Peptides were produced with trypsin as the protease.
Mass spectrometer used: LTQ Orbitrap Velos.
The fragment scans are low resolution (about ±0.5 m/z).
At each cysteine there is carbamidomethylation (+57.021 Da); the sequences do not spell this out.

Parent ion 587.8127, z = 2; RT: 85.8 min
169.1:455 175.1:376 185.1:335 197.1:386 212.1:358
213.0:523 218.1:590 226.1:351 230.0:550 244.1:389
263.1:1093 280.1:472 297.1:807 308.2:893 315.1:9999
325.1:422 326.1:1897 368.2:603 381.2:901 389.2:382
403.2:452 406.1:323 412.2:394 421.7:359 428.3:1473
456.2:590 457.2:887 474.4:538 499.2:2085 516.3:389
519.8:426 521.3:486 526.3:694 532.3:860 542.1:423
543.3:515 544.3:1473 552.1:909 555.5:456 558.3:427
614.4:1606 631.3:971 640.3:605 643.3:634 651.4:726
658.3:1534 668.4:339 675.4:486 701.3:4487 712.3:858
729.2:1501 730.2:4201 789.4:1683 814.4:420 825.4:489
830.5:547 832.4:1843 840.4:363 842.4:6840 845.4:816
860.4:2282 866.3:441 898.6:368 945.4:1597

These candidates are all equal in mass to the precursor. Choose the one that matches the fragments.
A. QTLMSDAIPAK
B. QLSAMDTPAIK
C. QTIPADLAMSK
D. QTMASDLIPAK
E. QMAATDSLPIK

QTLMSDAIPAK, labeled A. Matched b and y fragment ions: 12 for A, 1 for B, 4 for C, 7 for D and 0 for E.

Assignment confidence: 99%
Labelled peaks:
315.1: y3 or a3
842.4: b8-H2O
701.3: y7
730.2: b7-NH3
860.4: b8
499.2: y5
326.1: b3-NH3
832.4: y8
614.4: y6
945.4: y9
658.3: b6-H2O
729.2: b7-H2O
428.3: y4
544.3: b5-NH3
308.2: y6++
457.2: b4-NH3
297.1: y3-H2O
456.2: b4-H2O
218.1: y2
230.0: b2
213.0: b2-NH3
325.1: b3-H2O
814.4: y8-H2O
212.1: b2-H2O